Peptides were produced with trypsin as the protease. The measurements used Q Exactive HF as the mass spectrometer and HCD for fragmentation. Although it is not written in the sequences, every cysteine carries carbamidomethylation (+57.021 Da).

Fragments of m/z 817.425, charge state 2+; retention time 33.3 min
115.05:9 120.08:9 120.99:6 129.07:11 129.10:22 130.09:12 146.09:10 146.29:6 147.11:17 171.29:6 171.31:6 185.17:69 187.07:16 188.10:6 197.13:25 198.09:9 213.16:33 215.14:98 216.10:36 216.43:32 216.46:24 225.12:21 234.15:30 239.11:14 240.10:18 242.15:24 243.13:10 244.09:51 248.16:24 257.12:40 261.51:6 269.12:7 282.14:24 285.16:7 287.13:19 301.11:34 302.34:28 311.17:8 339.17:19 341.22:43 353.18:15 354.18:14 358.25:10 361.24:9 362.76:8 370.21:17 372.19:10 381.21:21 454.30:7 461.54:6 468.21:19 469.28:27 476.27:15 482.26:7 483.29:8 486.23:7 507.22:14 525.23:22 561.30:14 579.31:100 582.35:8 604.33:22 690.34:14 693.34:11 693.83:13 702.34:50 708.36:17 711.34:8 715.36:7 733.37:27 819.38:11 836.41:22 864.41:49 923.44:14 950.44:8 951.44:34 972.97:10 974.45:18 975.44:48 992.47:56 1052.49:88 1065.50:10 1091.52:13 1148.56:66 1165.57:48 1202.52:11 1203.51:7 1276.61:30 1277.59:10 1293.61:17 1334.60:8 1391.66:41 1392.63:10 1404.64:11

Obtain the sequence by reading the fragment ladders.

From precursor m/z 817.425 and charge 2+, the neutral mass comes to 1632.835 Da.

y ions read from the C-terminal end; the starting point is water plus a proton (19.018):
y1 147.11: +128.09 = K
y2 234.15: +87.04 = S
y3 381.21: +147.06 = F
y4 482.26: +101.05 = T
y5 579.31: +97.05 = P
y6 708.36: +129.05 = E
y7 836.41: +128.05 = Q
y8 951.44: +115.03 = D
y9 1052.49: +101.05 = T
y10 1165.57: +113.08 = L/I
Gap between the last y ion and the whole peptide (MH+): 468.27 = a stretch of undetermined residues

b ladder (N-terminus first), start = proton (1.007):
b2 213.16: +212.15 = a gap that could be L/I + V
b3 341.22: +128.06 = Q
b4 469.28: +128.06 = Q

From these steps alone: {212.15}QQLTDQEPTFSK. Any L could be I.

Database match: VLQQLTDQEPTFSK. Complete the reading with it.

Gap 212.15 -> VL (212.152)
Whole peptide: calculated 1632.836 Da, measured 1632.835.

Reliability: 99%
Explained peaks:
m/z 120.08: imm F
m/z 129.10: y1-H2O
m/z 130.09: y1-NH3
m/z 147.11: y1
m/z 185.17: a2
m/z 213.16: b2
m/z 234.15: y2
m/z 341.22: b3
m/z 370.21: LQQ internal
m/z 381.21: y3
m/z 469.28: b4
m/z 482.26: y4
m/z 483.29: LQQL internal
m/z 561.30: y5-H2O
m/z 579.31: y5
m/z 690.34: y6-H2O
m/z 702.34: y12-H2O²⁺
m/z 708.36: y6
m/z 711.34: y12²⁺
m/z 819.38: y7-NH3
m/z 836.41: y7
m/z 951.44: y8
m/z 1052.49: y9
m/z 1165.57: y10
m/z 1276.61: y11-NH3
Probable co-eluting peptide: EIGGEGVQMEQDLTK (2+, m/z 817.39): b2 243.13, y2 248.16, y3 361.24, y4 476.27, y5 604.33, y6 733.37, y7 864.41, y8 992.47, y10 1148.56